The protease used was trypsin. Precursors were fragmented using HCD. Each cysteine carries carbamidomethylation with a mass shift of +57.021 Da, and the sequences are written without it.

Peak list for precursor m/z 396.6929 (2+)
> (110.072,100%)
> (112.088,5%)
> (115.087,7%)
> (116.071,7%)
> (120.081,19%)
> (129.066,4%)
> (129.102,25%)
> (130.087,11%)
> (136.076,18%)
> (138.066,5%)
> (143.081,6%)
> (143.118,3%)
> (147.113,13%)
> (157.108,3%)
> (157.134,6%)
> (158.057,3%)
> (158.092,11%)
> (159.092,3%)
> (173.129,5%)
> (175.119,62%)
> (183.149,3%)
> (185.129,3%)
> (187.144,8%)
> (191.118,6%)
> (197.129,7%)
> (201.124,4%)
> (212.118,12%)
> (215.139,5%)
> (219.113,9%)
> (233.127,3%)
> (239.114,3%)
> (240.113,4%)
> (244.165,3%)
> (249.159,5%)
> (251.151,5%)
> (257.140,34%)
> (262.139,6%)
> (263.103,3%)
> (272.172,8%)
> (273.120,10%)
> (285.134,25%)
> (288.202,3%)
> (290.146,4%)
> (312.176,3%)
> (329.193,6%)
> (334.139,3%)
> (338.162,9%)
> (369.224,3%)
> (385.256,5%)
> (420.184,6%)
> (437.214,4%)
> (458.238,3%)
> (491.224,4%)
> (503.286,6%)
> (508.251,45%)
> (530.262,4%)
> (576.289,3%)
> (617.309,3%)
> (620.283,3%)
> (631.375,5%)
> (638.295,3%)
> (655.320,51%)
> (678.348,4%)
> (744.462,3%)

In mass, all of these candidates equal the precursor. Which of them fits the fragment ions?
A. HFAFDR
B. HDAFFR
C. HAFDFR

Answer: A
Matched b and y ions: 6 for A, 2 for B and 3 for C.

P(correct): 0.99
Peak labels: 110.07 (imm H) | 112.09 (imm R-NH3) | 120.08 (imm F) | 157.11 (y1-H2O) | 158.09 (y1-NH3) | 175.12 (y1) | 191.12 (int FA-CO) | 219.11 (int FA) | 257.14 (a2) | 263.10 (int FD) | 273.12 (y2-NH3) | 285.13 (b2) | 290.15 (y2) | 334.14 (int AFD) | 338.16 (b3-H2O) | 420.18 (y3-NH3) | 437.21 (y3) | 491.22 (y4-NH3) | 508.25 (y4) | 638.30 (y5-NH3) | 655.32 (y5)